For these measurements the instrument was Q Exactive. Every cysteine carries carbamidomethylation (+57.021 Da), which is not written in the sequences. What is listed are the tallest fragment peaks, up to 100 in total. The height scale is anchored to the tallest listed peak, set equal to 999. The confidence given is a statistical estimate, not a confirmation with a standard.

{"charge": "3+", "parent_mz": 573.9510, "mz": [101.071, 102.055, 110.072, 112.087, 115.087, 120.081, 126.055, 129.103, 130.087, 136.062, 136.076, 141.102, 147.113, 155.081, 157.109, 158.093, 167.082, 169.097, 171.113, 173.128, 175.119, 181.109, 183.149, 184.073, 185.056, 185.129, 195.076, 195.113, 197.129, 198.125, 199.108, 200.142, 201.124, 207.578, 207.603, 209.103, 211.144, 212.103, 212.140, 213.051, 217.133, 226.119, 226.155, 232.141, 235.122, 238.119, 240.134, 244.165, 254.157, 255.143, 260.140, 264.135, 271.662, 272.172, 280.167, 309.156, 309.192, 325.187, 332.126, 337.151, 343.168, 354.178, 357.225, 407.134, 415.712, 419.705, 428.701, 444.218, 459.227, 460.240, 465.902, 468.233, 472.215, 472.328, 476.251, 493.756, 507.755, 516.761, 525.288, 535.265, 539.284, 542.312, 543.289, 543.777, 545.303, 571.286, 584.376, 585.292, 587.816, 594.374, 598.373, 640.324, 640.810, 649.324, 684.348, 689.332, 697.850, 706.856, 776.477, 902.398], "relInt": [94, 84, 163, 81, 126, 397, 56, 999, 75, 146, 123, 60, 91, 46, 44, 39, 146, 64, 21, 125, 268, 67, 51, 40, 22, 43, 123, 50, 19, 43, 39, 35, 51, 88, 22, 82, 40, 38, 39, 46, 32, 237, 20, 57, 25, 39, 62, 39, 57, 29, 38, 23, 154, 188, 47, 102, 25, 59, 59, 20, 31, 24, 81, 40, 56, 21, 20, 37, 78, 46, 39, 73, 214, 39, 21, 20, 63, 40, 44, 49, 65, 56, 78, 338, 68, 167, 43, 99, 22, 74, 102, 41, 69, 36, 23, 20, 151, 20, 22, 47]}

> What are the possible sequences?
VKPQT(ph)PGFQDNRPR
Confidence in the match: 99%

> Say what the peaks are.
imm Q at 101.071, imm R-NH3 at 112.087, imm F at 120.081, y1-H2O at 157.109, y1-NH3 at 158.093, y1 at 175.119, b2-NH3 at 211.144, y2-H2O at 254.157, y2-NH3 at 255.143, y4^2+ at 271.662, y2 at 272.172, internal PQT(ph) at 407.134, y4-NH3 at 525.288, y9-NH3^2+ at 535.265, y4 at 542.312, y9^2+ at 543.777, y10-H3PO4^2+ at 585.292, y11-H3PO4^2+ at 649.324, y12-H3PO4^2+ at 697.850

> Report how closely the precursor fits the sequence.
The calculated m/z equals 573.9491; accordingly, the error equals +3.4 ppm.

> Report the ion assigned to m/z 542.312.
m/z 542.312 represents y4, namely the last 4 residues (NRPR), charge 1+.